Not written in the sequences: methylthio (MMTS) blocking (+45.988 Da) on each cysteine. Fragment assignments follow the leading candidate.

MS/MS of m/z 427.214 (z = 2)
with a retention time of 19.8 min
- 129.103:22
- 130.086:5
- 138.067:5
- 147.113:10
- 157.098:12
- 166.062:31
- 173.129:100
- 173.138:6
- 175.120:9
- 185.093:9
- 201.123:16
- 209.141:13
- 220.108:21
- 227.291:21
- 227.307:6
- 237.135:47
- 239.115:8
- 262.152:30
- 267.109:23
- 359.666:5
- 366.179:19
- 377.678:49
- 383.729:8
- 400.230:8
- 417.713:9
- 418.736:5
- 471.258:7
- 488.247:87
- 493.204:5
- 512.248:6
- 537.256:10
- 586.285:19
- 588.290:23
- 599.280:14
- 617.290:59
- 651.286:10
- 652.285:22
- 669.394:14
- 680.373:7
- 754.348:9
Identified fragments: [(175.120, "y1"), (209.141, "a2"), (237.135, "b2"), (239.115, "int. HE-CO"), (262.152, "y2"), (267.109, "int. HE"), (366.179, "b3"), (377.678, "y6^2"), (488.247, "y4"), (493.204, "int. HEPE"), (599.280, "y5-H2O"), (617.290, "y5"), (754.348, "y6")]
Interpretation: VHEPESR, probability 99%
Modifications: none | Elemental formula: C35H56N12O13 | Calculated monoisotopic mass: 852.4090 Da | Explained intensity: 47% | Bond coverage: 5 of 6 | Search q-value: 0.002 | Measured neutral mass: 852.413 Da

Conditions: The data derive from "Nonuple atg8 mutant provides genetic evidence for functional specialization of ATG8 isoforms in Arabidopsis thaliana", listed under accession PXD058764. Sample origin: Arabidopsis thaliana. Experimental condition: strain: Col-0; material: seedlings, 7-day-old; extract: streptavidin pull-down of biotinylated proteins, on-bead trypsin digest. The enzyme used for digestion was trypsin. Note that the data were acquired on Orbitrap Exploris 480 with HCD fragmentation.